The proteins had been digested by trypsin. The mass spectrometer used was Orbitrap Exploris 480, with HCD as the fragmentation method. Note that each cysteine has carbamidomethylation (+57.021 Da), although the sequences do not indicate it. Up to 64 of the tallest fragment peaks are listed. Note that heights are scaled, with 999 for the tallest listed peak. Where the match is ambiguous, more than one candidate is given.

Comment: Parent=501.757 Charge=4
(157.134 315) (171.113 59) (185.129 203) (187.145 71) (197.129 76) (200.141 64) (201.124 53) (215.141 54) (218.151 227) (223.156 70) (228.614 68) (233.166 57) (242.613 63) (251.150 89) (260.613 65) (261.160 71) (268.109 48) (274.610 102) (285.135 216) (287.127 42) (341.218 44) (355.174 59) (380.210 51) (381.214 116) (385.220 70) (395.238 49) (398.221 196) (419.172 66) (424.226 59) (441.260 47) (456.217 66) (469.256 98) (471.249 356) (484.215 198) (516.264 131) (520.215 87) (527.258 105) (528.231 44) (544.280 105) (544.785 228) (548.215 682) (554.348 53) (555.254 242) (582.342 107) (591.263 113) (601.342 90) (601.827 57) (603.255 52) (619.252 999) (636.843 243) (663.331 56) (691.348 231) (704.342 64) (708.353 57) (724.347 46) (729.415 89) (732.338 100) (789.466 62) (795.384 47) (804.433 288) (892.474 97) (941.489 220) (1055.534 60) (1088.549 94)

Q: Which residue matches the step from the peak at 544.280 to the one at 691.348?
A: Difference 147.068, in line with phenylalanine (F) (residue mass 147.068).

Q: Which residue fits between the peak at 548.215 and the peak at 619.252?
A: The gap is 71.037, which matches alanine (A), residue mass 71.037.

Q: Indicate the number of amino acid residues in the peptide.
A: Length: 16 residues.

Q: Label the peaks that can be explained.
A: 218.151 [y2 +AK], 381.214 [y3 +Y], 544.280 [y4 +Y], 691.348 [y5 +F], 804.433 [y6 +L], 941.489 [y7 +H], 471.249 [y7++], 1088.549 [y8 +F], 544.785 [y8++], 636.843 [y10++ +AL], 419.172 [b3 +M[+15.9949]RD], 548.215 [b4 +E], 274.610 [b4++], 619.252 [b5 +A], 732.338 [b6 +I], 200.141 [y2-H2O], 201.124 [y2-NH3], 527.258 [y4-NH3], 355.174 [b3-CH4SO], 484.215 [b4-CH4SO], 555.254 [b5-CH4SO], 704.342 [a6], 157.134 [internal AI-CO], 185.129 [internal AI], 223.156 [internal HL-CO], 233.166 [internal LF-CO], 251.150 [internal HL], 261.160 [internal LF], 285.135 [internal FH], 398.221 [internal LFH], 424.226 [internal LFY], 469.256 [internal ALFH]

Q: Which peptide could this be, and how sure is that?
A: M[+15.9949]RDEAIALFHLFYYAK
Probability correct: 99%
Alternatives: none